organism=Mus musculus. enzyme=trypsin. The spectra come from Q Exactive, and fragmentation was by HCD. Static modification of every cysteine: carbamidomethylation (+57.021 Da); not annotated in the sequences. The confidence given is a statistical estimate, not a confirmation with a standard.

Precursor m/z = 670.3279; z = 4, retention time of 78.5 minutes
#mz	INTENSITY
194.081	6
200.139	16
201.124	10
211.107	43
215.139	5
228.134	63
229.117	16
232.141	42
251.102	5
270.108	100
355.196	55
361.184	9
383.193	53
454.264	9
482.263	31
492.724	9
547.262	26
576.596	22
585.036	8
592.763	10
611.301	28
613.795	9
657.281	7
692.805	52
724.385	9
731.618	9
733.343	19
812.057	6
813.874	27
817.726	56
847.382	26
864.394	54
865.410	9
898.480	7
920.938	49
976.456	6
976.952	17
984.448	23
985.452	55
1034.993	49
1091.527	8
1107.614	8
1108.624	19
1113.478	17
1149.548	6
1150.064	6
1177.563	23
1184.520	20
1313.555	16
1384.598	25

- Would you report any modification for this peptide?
  Yes, as follows: a diglycine remnant of ubiquitin on K11.

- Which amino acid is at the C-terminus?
  Arginine [R].

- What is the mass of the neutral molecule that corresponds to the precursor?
  The calculation (m/z − 1.00728) × 4 returns 2677.282 Da.

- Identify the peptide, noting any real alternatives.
  LNPGDIVELTK(gg)AEAEHNWWEGR (very strong, 99%)

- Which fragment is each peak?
  200.139	a2
201.124	int(DI-CO)
211.107	b2-NH3
215.139	int(LT)
228.134	b2
229.117	int(DI)
232.141	y2
270.108	int(PGD)
361.184	y3
383.193	int(PGDI)
482.263	int(PGDIV)
492.724	y7++
547.262	y4
576.596	y13+++
592.763	y9++
611.301	b16+++
657.281	y10++
692.805	y11++
733.343	y5
813.874	y12++
817.726	y20+++
847.382	y6
864.394	y13++
920.938	y14++
976.456	y15-H2O++
976.952	y15-NH3++
984.448	y7
985.452	y15++
1034.993	y16++
1091.527	y17++
1113.478	y8
1177.563	y19++
1184.520	y9
1313.555	y10
1384.598	y11

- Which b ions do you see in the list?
  b2 and b16.

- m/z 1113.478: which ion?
  m/z 1113.478 represents y8, namely the last 8 residues (EHNWWEGR), charge 1+.

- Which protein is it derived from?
  Proto-oncogene vav (Vav1, P27870), residues 619 to 640.

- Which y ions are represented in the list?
  y2, y3, y4, y5, y6, y7, y8, y9, y10, y11, y12, y13, y14, y15, y16, y17, y19 and y20.